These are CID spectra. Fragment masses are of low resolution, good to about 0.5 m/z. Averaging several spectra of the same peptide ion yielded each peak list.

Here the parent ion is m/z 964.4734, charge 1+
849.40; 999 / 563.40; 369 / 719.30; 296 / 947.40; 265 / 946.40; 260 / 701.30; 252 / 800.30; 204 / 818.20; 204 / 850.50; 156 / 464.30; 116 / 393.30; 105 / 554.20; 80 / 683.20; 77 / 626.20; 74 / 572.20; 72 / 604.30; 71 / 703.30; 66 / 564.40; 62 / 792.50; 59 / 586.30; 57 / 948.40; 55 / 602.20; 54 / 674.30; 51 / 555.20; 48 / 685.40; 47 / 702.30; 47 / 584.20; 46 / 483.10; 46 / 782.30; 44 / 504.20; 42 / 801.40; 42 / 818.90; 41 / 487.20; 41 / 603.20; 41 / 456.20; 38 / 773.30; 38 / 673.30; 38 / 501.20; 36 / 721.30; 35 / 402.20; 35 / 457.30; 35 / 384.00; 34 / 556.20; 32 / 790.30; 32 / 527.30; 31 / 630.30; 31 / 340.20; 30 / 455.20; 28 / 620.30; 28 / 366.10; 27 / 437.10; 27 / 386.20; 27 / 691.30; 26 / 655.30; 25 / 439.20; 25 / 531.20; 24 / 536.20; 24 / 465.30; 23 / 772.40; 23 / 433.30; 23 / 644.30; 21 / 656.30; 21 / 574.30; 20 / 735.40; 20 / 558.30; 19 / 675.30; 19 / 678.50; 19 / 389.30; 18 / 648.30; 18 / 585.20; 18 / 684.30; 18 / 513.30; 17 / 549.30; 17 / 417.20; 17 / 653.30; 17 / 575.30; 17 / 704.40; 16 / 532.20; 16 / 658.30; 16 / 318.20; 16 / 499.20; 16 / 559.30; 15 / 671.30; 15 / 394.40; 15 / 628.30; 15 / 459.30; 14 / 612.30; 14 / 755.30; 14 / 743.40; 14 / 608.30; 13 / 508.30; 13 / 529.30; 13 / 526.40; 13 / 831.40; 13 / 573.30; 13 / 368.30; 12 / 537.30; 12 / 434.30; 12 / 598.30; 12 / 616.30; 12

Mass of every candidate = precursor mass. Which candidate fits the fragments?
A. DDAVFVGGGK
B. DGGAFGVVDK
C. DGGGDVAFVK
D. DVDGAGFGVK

C, which is DGGGDVAFVK.

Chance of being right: 99%
Assignments: 849.40 = y9 | 563.40 = y5 | 719.30 = b8 | 947.40 = precursor-NH3 | 946.40 = precursor-H2O | 701.30 = b8-H2O | 800.30 = b9-H2O | 850.50 = y9 isotope | 464.30 = y4 | 393.30 = y3 | 564.40 = y5 isotope | 702.30 = b8-H2O isotope | 801.40 = b9-H2O isotope | 465.30 = y4 isotope | 394.40 = y3 isotope